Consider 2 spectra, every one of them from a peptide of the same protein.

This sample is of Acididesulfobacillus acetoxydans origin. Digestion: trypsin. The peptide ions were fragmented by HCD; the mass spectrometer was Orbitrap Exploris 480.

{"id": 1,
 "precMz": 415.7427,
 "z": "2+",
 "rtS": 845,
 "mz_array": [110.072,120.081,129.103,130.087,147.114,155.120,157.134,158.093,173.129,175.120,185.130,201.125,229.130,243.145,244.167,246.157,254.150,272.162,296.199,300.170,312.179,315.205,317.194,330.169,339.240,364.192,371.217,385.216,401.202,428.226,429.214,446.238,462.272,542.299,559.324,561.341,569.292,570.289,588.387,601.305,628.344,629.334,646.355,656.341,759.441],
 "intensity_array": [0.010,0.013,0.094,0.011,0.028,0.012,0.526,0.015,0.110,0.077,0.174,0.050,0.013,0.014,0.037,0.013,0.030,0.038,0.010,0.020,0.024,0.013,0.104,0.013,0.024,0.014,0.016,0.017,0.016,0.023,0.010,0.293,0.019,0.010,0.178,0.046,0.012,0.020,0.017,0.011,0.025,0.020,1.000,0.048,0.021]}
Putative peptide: ALSLEAAR
Assignment confidence: firm
Peak annotations:
a2: 157.134
y1-NH3: 158.093
int LS-CO: 173.129
y1: 175.120
b2: 185.130
int LS: 201.125
y2-NH3: 229.130
a3: 244.167
y2: 246.157
b3-H2O: 254.150
b3: 272.162
y3-NH3: 300.170
y3: 317.194
int SLE: 330.169
y7-H2O^2: 371.217
int SLEA: 401.202
y4-H2O: 428.226
y4-NH3: 429.214
y4: 446.238
y5-NH3: 542.299
y5: 559.324
y6-H2O: 628.344
y6-NH3: 629.334
y6: 646.355
y7: 759.441

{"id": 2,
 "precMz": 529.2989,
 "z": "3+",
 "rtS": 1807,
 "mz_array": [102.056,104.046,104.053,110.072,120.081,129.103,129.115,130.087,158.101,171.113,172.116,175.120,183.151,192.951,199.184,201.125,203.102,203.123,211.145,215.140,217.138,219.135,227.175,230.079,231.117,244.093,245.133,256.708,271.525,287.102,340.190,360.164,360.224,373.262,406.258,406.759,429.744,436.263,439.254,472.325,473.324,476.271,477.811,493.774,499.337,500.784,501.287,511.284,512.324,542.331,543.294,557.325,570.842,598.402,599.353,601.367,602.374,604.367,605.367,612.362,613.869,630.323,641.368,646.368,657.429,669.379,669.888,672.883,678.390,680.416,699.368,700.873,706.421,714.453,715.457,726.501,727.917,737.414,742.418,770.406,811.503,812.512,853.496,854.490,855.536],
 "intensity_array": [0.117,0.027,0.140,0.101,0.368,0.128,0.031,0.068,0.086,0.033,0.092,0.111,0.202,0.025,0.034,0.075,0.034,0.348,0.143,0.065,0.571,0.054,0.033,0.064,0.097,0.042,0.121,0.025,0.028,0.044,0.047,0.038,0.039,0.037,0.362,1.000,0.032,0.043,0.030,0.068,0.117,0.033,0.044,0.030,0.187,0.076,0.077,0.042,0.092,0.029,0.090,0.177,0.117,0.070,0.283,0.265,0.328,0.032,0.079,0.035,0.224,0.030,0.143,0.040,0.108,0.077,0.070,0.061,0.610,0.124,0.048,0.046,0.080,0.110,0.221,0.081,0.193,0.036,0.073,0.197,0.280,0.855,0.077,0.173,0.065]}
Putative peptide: MVEILELEGLRQR
Assignment confidence: firm
Peak annotations:
Imm-E: 102.056
Imm-M: 104.053
Imm-R: 129.115
y1: 175.120
a2: 203.123
b2: 231.117
b3: 360.164
y7^2: 436.263
y8^2: 500.784
y8^2 iso1: 501.287
y9^2: 557.325
y5-NH3: 612.362
y10^2: 613.869
y11-H2O^2: 669.379
y11^2: 678.390
y7-NH3: 854.490
Probable co-eluting peptide: LRLEEEFGGEVEKVPVKR, 4+, precursor 529.30. Ions: y4 499.337, b4 512.324, b5 641.368, y6 726.501, b6 770.406

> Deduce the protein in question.
D-lysine 5,6-aminomutase alpha subunit (DEACI_2074, A0A8S0W384).

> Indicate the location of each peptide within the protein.
ALSLEAAR (426-433), MVEILELEGLRQR (825-837).

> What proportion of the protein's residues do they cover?
Covered: 21 of 886 residues = 2%.